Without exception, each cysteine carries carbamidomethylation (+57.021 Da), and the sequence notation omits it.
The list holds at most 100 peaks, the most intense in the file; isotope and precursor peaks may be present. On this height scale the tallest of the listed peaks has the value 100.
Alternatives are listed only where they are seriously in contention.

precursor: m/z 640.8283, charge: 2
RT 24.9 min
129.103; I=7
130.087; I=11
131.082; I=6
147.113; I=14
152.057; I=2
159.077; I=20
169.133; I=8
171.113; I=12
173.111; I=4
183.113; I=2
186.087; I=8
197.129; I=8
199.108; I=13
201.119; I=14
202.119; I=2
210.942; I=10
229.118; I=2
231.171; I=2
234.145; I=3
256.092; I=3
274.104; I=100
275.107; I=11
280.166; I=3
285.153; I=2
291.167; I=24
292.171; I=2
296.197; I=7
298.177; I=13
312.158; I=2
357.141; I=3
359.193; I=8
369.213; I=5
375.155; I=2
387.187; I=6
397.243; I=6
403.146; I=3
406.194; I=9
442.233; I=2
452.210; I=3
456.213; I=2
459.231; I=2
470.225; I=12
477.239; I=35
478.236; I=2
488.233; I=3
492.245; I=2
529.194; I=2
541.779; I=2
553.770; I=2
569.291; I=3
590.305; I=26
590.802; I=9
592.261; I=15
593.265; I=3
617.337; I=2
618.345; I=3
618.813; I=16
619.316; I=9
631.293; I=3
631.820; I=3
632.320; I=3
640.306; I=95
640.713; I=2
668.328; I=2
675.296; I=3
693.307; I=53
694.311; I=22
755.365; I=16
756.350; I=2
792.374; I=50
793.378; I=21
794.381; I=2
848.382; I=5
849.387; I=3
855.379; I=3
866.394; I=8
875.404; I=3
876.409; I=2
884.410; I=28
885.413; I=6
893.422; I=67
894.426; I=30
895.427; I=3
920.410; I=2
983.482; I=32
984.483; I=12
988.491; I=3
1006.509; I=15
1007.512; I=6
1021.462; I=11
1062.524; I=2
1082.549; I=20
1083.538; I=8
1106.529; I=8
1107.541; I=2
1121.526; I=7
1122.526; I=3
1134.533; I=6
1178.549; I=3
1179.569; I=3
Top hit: unidentified
Measured neutral mass: 1279.642 Da

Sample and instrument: The sample was sourced from Brucella abortus. Sample details: strain: 104-M; material: cells. Peptides were produced with trypsin as the protease. MS used: Q Exactive.